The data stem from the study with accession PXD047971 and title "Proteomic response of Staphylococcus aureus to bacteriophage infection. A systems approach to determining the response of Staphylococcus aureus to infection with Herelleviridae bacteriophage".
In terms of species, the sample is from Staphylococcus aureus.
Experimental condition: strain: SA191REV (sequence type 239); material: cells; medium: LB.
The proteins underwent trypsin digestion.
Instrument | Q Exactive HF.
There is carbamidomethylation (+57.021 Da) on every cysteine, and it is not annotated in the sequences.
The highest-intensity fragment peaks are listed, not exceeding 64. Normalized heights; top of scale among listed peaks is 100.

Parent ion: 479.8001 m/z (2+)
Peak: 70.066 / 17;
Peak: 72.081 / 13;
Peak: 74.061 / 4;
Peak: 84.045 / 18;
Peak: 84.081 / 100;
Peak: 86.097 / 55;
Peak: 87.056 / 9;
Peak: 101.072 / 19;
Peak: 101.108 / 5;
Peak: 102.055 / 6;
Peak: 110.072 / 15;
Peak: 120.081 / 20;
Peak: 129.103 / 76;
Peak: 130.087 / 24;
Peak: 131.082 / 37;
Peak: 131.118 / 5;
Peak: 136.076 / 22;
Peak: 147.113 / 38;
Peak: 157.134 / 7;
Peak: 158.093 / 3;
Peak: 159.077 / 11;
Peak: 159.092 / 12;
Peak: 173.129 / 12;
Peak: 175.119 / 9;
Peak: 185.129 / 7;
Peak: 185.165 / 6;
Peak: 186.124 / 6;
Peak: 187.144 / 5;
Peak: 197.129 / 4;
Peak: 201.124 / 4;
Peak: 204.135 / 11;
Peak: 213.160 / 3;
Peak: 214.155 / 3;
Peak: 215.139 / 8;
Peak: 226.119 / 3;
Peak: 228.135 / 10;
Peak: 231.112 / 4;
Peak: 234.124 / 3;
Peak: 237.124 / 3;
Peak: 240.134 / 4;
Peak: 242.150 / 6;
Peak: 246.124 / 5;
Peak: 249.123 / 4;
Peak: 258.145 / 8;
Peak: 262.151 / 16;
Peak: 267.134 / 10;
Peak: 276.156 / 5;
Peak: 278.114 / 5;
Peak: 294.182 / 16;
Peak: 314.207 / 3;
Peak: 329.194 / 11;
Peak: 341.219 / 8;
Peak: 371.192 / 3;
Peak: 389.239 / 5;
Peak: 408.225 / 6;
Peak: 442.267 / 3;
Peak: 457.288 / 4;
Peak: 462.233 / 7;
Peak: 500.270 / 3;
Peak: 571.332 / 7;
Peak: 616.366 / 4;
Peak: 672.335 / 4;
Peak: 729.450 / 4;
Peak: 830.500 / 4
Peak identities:
mz,ion
147.113,y1 +K
276.156,y2 +E
389.239,y3 +I
616.366,y5 +VQ
729.450,y6 +L
830.500,y7 +T
129.103,y1-H2O
130.087,y1-NH3
258.145,y2-H2O
500.270,y4-NH3
101.108,a1
314.207,int TLV
341.219,int LVQ
371.192,int QIE
442.267,int TLVQ
72.081,immonium V
74.061,immonium T
84.045,immonium E-H2O
84.081,immonium K-NH3
86.097,immonium L/I
101.072,immonium Q
102.055,immonium E
Putative IDs:
  KTLVQIEK [99%]
Modifications: none
Chemical formula: C43H79N11O13
Precursor mass error: -0.2 ppm
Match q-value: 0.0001
Measured neutral mass: 957.586 Da
Residues whose order the peaks leave open: V4-Q5